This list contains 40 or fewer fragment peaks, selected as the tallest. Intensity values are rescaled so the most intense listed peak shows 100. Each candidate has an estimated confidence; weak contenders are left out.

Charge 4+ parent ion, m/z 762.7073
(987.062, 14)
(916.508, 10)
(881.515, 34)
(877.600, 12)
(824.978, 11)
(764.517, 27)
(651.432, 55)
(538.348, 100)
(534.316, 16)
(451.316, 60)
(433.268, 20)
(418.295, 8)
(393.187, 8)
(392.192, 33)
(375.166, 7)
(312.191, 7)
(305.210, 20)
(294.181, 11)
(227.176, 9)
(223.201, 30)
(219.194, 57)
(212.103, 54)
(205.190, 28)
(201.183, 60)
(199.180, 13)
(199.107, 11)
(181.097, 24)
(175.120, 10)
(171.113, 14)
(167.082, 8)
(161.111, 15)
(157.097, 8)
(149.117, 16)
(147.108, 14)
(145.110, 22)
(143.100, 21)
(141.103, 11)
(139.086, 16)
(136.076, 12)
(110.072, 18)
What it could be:
  (+304.21)-QTPAVDK(+304.21)QTALPNPTLILSK(+304.21) [near certain]
Modified residues: an iTRAQ 8-plex tag on the N-terminus, an iTRAQ 8-plex tag on K7 and an iTRAQ 8-plex tag on K20; Bonds covered: 11 of 19; From protein: NADH dehydrogenase [ubiquinone] 1 beta subcomplex subunit 10 (A0A3Q1FQX8); Neutral mass: 3046.800 Da
What each peak is:
451.32,y1
538.35,y2
651.43,y3
764.52,y4
877.60,y5
433.27,b1
534.32,b2
916.51,b6
824.98,b10^2
881.52,b11^2
987.06,b13^2
294.18,int. PTL-18
312.19,int. PTL
305.21,whole tag

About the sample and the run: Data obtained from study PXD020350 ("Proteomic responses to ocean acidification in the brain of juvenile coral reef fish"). Source organism: Acanthochromis polyacanthus. Proteolysis was carried out with trypsin. What were the spectra measured on? Q Exactive HF.